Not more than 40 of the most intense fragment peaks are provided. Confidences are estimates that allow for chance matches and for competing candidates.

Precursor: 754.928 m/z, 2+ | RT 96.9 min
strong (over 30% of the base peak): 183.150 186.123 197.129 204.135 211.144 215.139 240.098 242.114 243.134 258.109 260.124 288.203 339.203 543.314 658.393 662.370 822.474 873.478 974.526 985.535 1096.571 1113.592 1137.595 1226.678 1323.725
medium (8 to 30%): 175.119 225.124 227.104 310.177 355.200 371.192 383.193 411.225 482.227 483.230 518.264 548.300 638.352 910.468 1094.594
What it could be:
- GKPIQYALNLTYK	confident, 99%
Mods: none
Elemental formula: C71H113N17O19
Calculated mass: 1507.8399 Da
Backbone bonds with an ion: 8 of 12
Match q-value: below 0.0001
Taxon: Aquifex aeolicus
Neutral mass: 1507.841 Da
Identified fragments:
m/z 186.123: b2
m/z 310.177: y2
m/z 339.203: internal PIQ
m/z 411.225: y3
m/z 548.300: y9-H2O++
m/z 638.352: y5
m/z 662.370: y11++
m/z 822.474: y7
m/z 985.535: b9
m/z 1096.571: y9-NH3
m/z 1113.592: y9
m/z 1226.678: y10
m/z 1323.725: y11
Probable co-eluting peptide: TGTLYTSQGVVDIR (2+), giving y1 175.119, b3 260.124, y2 288.203, y6 658.393, y8 873.478, y9 974.526, y10 1137.595

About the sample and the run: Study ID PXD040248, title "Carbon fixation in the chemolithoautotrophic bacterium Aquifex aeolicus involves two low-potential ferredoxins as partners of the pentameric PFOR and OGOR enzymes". Sample: Aquifex aeolicus. The proteins were cleaved with trypsin. Note that the data were acquired on Q Exactive with HCD fragmentation.